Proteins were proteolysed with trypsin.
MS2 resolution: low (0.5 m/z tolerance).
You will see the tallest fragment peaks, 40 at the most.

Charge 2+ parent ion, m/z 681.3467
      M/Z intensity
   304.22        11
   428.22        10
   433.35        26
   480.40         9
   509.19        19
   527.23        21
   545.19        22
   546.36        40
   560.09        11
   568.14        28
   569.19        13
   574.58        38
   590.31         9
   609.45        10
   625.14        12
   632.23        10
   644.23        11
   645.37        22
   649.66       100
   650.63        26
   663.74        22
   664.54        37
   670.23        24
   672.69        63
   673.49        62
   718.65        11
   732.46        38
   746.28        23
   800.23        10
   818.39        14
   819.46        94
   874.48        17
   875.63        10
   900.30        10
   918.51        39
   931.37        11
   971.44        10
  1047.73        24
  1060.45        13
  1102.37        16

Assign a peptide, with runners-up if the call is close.
DVSGEGVQQAMLK, probability 0.90

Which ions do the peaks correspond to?
672.69 = precursor-H2O²⁺; 574.58 = y11²⁺; 545.19 = b6; 527.23 = b6-H2O; 874.48 = y8; 1102.37 = b11; 1060.45 = y10; 644.23 = b7; 875.63 = y8 iso1; 971.44 = b10; 900.30 = b9; 590.31 = y5